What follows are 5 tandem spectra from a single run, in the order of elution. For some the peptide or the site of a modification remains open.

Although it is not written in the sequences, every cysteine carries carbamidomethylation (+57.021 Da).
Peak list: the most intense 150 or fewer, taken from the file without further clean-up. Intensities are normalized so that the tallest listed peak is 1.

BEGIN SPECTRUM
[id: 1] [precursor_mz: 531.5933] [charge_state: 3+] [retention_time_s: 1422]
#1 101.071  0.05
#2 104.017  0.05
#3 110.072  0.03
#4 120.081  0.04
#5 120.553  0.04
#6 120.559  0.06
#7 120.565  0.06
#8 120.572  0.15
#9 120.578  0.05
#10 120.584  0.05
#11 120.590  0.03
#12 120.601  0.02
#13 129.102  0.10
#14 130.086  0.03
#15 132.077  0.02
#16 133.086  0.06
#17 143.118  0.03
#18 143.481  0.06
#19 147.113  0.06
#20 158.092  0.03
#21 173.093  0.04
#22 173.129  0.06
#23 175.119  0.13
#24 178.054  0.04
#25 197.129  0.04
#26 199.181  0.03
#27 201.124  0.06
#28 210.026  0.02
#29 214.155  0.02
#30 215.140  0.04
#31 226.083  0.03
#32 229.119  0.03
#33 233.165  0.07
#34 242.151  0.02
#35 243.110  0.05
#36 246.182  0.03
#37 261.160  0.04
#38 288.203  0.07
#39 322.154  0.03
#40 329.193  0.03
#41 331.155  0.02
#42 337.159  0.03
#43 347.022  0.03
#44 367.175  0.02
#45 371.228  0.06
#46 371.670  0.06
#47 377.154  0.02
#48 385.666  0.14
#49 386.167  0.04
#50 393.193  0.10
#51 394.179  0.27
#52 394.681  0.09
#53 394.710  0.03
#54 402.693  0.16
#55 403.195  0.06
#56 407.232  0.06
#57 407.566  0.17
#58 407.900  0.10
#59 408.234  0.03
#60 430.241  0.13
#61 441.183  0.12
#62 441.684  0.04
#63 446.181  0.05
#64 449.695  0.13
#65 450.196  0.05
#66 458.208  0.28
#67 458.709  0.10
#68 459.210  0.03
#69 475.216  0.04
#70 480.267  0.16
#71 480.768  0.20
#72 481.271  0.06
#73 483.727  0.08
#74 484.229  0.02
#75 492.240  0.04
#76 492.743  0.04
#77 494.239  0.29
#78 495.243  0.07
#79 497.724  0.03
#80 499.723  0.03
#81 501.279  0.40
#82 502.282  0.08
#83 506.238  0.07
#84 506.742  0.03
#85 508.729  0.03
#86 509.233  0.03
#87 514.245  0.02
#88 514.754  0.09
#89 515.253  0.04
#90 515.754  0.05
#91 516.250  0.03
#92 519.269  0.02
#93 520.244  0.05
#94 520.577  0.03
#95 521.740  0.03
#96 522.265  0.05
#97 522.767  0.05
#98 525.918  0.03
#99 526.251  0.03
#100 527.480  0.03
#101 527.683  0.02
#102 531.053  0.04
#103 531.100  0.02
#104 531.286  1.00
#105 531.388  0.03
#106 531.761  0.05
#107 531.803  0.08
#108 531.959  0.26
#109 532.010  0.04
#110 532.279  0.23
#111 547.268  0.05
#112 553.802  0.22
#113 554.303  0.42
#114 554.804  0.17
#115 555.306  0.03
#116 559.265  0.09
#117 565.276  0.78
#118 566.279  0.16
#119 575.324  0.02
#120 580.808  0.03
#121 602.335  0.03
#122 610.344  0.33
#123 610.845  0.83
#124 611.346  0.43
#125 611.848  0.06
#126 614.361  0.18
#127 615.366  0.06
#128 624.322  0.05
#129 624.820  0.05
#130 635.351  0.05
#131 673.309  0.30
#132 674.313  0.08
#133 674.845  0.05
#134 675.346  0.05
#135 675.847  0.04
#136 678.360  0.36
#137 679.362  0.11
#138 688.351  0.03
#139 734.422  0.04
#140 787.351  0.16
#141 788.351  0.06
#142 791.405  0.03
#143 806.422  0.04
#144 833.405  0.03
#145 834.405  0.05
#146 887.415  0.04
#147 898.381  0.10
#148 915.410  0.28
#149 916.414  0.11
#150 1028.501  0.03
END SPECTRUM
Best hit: CR[Methyl]DLNNQLATAM[Oxidation]R (confidence 80%) / CRD[Methyl]LNNQLATAM[Oxidation]R (confidence 10%)
These differ only in where the modification sits.
Interpreted peaks for the leading candidate: 101.071 (immonium Q), 158.092 (y1-NH3+), 175.119 (y1+), 322.154 (y2+), 329.193 (y3-CH4SO+), 331.155 (b2+), 337.159 (b5++), 385.666 (b6-NH3++), 386.167 (b6-NH3++ 13C), 393.193 (y3+), 394.179 (b6++), 394.681 (b6++ 13C), 394.710 (y7-H2O++), 430.241 (y4-CH4SO+), 446.181 (b3+), 449.695 (b7-NH3++), 450.196 (b7-NH3++ 13C), 458.208 (b7++), 458.709 (b7++ 13C), 459.210 (b7++ 13C2), 494.239 (y4+), 495.243 (y4+ 13C), 501.279 (y5-CH4SO+), 502.282 (y5-CH4SO+ 13C), 506.238 (b8-NH3++), 506.742 (b8-NH3++ 13C), 514.754 (b8++), 515.253 (b8++ 13C), 525.918 (p-NH3+++), 526.251 (p-NH3+++ 13C), 547.268 (y5-H2O+), 559.265 (b4+), 565.276 (y5+), 566.279 (y5+ 13C), 614.361 (y6-CH4SO+), 615.366 (y6-CH4SO+ 13C), 673.309 (b5+), 674.313 (b5+ 13C), 678.360 (y6+), 679.362 (y6+ 13C), 787.351 (b6+), 788.351 (b6+ 13C), 806.422 (y7+), 887.415 (a7+), 898.381 (b7-NH3+), 915.410 (b7+), 916.414 (b7+ 13C), 1028.501 (b8+)

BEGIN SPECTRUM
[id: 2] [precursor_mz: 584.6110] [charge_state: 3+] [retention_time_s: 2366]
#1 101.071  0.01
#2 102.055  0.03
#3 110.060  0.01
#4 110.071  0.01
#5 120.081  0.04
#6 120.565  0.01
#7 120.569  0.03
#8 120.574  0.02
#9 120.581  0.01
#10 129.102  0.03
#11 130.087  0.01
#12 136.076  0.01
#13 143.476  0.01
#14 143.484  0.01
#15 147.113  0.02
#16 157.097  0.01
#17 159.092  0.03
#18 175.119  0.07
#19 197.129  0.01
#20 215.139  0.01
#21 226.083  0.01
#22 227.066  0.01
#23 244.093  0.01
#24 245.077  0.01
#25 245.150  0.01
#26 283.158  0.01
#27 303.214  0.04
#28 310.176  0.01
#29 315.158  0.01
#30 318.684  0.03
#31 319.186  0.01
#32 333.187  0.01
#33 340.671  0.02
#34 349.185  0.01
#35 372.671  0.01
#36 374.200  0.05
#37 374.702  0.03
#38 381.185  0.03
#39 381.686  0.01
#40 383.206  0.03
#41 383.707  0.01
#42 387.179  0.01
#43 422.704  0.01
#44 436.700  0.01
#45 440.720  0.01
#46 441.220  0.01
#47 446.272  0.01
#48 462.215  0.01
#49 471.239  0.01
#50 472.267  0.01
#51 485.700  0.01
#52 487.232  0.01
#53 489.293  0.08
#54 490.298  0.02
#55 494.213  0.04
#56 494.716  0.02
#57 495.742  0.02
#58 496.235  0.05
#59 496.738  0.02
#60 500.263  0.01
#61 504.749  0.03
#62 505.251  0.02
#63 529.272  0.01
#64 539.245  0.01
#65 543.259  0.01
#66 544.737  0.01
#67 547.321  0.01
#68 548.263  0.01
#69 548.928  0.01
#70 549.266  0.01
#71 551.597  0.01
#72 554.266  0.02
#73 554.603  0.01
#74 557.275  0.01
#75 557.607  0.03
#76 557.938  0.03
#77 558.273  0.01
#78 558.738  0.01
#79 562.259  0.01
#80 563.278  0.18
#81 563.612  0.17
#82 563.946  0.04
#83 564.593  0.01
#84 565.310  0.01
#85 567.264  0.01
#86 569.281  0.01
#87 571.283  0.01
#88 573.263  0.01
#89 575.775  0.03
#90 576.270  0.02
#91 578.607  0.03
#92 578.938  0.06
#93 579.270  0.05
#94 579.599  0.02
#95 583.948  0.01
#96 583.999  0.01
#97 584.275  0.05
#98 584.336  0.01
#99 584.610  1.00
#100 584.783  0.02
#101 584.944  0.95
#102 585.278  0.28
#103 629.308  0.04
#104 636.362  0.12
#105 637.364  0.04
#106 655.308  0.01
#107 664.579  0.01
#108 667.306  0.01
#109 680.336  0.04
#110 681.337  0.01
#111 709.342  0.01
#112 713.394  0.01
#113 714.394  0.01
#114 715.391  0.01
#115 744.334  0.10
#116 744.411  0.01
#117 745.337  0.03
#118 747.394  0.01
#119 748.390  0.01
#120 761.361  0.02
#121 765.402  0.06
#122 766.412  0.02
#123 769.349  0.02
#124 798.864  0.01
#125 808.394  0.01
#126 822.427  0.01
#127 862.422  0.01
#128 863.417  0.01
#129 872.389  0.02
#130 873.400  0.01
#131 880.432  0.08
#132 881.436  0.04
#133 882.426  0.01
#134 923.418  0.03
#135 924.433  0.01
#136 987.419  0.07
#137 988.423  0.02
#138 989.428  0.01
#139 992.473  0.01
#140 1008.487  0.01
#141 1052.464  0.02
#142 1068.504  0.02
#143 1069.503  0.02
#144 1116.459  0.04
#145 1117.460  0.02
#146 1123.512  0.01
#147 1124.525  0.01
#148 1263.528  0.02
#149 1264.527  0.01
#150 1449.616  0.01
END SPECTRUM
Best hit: [Delta:H(2)C(2)]-M[Oxidation]GRIEDQDEFWKR (confidence 45%) / none of these (confidence 55%)
Interpreted peaks: 101.071 (immonium Q), 102.055 (immonium E), 120.081 (immonium F), 159.092 (immonium W), 175.119 (y1+), 227.066 (ED-H2O internal), 244.093 (DQ internal), 245.077 (ED internal), 245.150 (y3++), 303.214 (y2+), 315.158 (b5++), 318.684 (y4++), 319.186 (y4++ 13C), 372.671 (b6++), 374.200 (y5-H2O++), 374.702 (y5-H2O++ 13C), 383.206 (y5++), 383.707 (y5++ 13C), 387.179 (b3+), 436.700 (b7++), 440.720 (y6++), 441.220 (y6++ 13C), 472.267 (y3-NH3+), 485.700 (b8-NH3++), 489.293 (y3+), 490.298 (y3+ 13C), 494.213 (b8++), 494.716 (b8++ 13C), 495.742 (y7-H2O++), 496.235 (y7-NH3++), 496.738 (y7-NH3++ 13C), 500.263 (b4+), 504.749 (y7++), 505.251 (y7++ 13C), 558.738 (b9++), 562.259 (y8++), 563.278 (p-CH4SO+++), 563.612 (p-CH4SO+++ 13C), 563.946 (p-CH4SO+++ 13C2), 565.310 (b5-CH4SO+), 578.607 (p-H2O+++), 578.938 (p-NH3+++), 579.270 (p-NH3+++ 13C), 579.599 (p-NH3+++ 13C2), 584.610 (p+++), 584.944 (p+++ 13C), 585.278 (p+++ 13C2), 629.308 (b5+), 636.362 (y4+), 637.364 (y4+ 13C), 680.336 (b6-CH4SO+), 681.337 (b6-CH4SO+ 13C), 744.334 (b6+), 745.337 (b6+ 13C), 747.394 (y5-H2O+), 765.402 (y5+), 766.412 (y5+ 13C), 808.394 (b7-CH4SO+), 862.422 (y6-H2O+), 863.417 (y6-H2O+ 13C), 872.389 (b7+), 873.400 (b7+ 13C), 880.432 (y6+), 881.436 (y6+ 13C), 923.418 (b8-CH4SO+), 987.419 (b8+), 988.423 (b8+ 13C), 989.428 (b8+ 13C2), 1008.487 (y7+), 1052.464 (b9-CH4SO+), 1116.459 (b9+), 1117.460 (b9+ 13C), 1123.512 (y8+), 1263.528 (b10+), 1264.527 (b10+ 13C), 1449.616 (b11+)

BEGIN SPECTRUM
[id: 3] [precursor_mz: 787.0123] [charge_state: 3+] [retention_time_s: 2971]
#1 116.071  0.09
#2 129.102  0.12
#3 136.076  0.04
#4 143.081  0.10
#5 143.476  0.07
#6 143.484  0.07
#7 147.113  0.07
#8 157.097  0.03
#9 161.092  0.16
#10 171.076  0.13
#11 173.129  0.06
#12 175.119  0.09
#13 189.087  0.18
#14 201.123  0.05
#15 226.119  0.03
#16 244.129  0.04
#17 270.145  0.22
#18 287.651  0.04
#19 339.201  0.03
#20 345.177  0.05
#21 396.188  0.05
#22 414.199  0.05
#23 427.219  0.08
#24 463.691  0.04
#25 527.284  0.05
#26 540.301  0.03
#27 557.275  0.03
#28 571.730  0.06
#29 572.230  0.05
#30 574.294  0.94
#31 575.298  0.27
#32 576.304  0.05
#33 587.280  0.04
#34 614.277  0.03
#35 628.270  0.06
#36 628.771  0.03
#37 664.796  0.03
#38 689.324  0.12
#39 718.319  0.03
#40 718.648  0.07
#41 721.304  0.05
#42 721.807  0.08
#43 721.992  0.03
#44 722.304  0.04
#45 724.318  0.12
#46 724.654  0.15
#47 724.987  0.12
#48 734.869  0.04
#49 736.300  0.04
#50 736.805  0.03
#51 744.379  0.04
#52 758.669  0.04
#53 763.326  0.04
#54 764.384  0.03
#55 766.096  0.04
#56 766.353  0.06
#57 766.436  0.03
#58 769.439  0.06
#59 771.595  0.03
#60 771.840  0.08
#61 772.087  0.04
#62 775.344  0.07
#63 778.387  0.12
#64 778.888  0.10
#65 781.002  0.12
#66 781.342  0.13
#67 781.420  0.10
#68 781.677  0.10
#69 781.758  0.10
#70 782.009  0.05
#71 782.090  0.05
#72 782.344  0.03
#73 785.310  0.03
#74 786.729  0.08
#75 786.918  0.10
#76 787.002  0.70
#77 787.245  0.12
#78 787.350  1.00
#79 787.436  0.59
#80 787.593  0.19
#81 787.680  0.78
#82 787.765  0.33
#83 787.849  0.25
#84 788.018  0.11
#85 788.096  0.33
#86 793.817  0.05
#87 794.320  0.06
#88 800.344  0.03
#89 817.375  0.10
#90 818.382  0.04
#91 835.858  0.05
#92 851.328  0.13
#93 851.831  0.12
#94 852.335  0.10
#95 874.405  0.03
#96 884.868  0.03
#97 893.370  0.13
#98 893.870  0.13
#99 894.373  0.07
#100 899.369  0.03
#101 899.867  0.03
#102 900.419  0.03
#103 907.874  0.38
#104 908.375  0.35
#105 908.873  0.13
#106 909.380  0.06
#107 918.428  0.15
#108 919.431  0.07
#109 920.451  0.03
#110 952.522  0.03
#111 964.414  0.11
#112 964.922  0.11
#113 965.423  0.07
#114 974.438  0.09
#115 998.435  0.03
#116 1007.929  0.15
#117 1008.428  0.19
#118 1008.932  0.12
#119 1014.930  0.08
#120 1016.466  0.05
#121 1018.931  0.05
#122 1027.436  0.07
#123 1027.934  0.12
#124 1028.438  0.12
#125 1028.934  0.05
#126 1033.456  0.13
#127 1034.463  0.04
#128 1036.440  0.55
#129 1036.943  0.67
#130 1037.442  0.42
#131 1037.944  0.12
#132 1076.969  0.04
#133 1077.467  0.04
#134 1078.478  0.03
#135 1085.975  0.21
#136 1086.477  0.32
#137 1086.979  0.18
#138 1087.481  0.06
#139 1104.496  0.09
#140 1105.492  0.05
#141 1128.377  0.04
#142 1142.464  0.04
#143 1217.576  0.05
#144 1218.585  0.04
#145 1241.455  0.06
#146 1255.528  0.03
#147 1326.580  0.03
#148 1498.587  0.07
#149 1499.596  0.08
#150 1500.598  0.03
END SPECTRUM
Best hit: no peptide assigned

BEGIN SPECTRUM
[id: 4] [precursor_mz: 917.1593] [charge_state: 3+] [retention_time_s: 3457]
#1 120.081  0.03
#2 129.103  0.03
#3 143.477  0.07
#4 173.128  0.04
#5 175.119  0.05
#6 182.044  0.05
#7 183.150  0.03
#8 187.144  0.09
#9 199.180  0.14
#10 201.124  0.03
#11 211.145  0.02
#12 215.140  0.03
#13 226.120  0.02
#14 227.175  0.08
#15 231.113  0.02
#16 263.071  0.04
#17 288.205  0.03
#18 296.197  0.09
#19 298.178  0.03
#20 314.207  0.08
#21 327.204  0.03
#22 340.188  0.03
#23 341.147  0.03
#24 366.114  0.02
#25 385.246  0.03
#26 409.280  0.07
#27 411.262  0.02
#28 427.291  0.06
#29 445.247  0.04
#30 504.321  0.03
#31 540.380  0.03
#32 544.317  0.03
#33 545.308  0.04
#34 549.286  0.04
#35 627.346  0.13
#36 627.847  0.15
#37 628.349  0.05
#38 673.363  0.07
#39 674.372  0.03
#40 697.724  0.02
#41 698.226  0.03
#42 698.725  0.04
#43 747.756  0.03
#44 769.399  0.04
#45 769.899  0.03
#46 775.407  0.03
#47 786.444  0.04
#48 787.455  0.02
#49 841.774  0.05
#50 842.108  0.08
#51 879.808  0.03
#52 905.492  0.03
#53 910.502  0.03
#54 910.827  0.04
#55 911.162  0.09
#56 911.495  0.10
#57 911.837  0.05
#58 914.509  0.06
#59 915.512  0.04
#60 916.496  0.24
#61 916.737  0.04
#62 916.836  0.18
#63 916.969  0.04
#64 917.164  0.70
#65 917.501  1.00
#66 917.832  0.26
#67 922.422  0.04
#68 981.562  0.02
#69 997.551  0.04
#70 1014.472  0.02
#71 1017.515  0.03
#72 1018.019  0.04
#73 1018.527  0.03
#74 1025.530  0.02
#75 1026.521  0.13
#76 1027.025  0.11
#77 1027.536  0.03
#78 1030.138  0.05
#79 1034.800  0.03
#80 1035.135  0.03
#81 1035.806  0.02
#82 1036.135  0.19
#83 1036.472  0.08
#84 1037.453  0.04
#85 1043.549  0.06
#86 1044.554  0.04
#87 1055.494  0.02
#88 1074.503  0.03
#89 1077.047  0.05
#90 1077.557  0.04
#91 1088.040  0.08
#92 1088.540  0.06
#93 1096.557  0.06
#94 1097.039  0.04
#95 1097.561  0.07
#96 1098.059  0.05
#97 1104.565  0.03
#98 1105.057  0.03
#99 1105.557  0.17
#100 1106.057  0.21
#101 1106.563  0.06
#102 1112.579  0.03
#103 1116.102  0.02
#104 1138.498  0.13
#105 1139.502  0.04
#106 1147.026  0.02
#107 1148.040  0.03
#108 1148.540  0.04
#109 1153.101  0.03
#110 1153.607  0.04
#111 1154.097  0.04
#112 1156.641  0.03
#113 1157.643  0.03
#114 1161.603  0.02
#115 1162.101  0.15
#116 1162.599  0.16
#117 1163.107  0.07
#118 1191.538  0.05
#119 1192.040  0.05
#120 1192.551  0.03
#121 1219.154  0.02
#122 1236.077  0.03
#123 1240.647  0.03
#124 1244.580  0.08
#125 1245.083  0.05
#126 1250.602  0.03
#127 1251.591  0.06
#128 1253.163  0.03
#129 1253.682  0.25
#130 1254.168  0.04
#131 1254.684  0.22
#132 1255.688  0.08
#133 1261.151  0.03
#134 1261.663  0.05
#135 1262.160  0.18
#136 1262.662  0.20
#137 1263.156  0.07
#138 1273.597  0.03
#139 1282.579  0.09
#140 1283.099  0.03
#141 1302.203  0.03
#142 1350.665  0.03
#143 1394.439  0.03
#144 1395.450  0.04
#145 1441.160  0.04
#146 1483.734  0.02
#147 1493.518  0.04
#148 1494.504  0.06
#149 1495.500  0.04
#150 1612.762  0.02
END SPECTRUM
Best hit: no reliable match

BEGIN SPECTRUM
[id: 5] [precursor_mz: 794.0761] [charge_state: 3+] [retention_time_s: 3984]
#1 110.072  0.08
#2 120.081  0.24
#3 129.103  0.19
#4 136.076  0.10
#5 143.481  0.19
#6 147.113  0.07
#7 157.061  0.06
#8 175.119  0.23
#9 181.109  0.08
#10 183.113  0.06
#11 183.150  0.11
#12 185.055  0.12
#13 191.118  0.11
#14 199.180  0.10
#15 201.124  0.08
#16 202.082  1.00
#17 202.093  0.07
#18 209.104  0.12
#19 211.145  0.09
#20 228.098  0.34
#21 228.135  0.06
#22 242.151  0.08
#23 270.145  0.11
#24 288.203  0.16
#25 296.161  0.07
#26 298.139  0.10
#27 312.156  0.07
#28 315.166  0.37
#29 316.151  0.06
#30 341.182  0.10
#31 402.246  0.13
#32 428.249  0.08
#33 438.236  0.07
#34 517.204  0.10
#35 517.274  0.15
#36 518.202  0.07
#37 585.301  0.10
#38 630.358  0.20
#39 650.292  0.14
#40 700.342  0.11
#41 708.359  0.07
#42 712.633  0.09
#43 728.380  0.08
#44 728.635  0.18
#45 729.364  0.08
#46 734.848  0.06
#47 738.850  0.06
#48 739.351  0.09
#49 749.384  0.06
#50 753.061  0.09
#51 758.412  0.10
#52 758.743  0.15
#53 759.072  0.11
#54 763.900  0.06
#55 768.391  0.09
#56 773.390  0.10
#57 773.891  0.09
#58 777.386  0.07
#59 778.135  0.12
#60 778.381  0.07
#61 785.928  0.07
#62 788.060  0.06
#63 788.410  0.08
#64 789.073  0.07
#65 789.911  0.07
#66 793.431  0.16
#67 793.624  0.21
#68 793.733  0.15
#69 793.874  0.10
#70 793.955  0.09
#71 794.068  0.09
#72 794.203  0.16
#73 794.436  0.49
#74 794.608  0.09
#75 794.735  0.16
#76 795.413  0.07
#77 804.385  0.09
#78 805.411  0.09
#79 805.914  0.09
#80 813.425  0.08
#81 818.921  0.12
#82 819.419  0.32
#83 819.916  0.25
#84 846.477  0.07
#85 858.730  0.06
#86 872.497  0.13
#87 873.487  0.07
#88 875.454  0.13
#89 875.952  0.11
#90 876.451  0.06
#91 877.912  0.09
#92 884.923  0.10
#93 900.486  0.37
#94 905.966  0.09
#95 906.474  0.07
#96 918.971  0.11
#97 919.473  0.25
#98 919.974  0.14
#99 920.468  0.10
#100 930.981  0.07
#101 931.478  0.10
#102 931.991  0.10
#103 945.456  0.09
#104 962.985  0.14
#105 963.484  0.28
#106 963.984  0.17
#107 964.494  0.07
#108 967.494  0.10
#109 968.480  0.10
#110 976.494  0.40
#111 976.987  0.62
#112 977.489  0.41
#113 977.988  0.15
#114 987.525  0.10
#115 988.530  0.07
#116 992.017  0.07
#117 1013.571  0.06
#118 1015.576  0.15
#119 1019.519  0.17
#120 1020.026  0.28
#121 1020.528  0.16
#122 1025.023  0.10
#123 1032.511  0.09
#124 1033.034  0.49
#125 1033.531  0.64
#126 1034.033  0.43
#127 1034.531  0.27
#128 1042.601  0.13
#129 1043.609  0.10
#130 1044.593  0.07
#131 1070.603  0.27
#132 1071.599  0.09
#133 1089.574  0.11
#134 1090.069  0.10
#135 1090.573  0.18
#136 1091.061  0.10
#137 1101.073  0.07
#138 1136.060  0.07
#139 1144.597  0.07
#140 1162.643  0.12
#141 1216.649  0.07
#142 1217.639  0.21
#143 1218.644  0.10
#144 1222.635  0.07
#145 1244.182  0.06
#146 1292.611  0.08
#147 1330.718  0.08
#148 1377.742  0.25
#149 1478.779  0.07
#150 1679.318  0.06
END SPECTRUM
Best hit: unknown

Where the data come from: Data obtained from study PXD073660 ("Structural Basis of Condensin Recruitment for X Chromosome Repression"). Sample from Caenorhabditis elegans. The sample: treatment: BS3 cross-linking; dose: 0.5 mM BS3; extract: in-gel trypsin digest of cross-linked bands. The protein sample was treated with trypsin for digestion. The instrument in this experiment was Orbitrap Ascend.